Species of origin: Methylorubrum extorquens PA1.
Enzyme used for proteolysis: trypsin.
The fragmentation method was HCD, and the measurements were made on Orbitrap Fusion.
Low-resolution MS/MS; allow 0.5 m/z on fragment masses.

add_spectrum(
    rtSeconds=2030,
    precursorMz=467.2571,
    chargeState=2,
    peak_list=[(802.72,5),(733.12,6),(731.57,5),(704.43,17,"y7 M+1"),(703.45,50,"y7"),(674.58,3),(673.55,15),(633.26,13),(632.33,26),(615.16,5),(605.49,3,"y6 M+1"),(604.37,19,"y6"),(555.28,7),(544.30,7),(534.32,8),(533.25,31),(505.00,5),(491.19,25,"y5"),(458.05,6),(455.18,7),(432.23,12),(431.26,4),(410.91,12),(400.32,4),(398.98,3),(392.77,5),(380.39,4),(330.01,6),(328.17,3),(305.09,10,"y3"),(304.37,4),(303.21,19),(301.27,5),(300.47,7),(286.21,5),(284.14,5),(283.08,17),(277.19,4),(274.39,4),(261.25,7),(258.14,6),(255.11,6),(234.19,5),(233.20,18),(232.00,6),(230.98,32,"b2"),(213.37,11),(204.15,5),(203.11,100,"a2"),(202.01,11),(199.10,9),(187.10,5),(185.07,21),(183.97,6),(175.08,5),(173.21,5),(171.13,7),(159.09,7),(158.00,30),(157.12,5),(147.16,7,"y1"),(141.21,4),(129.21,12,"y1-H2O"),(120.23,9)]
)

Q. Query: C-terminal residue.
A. Lysine, written K.

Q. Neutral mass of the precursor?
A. 932.500 Da, found by subtracting 1.00728 from the m/z and multiplying the difference by 2.

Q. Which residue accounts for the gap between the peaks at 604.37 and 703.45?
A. The spacing of 99.08 matches valine (V), whose residue mass is 99.07.

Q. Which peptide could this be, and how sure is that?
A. MVVIADASK, probability 0.99

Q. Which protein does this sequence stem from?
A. Ribose-5-phosphate isomerase A (rpiA, A9W537), residues 115 to 123.